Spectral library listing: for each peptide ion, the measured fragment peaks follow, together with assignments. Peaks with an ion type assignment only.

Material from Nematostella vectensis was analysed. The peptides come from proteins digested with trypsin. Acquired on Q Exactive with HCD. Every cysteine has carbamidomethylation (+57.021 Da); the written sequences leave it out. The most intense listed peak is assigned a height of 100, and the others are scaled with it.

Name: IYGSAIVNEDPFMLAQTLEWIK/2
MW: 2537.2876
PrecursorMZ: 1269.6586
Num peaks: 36
216.098 5 GSA internal
249.159 15 a2
260.198 6 y2
277.156 8 b2
290.112 5 YGS-H2O internal
308.124 6 YGS internal
329.181 22 GSAI internal
334.175 7 b3
379.160 16 YGSA internal
403.204 4 b4-H2O
421.207 4 b4
446.276 17 y3
464.249 36 a5
474.234 28 b5-H2O
492.245 72 b5
575.317 16 y4
577.336 19 a6
587.320 16 b6-H2O
605.330 25 b6
688.404 6 y5
704.397 15 b7
789.440 19 y6
917.498 19 y7
947.471 6 b9
988.548 43 y8
1101.625 19 y9
1141.546 5 b11-H2O
1232.653 16 y10
1459.757 7 y12-NH3
1476.790 100 y12
1573.797 5 y13-H2O
1591.825 40 y13
1720.844 18 y14
1834.909 55 y15
1933.997 47 y16
2047.055 8 y17
Est. probability: 0.90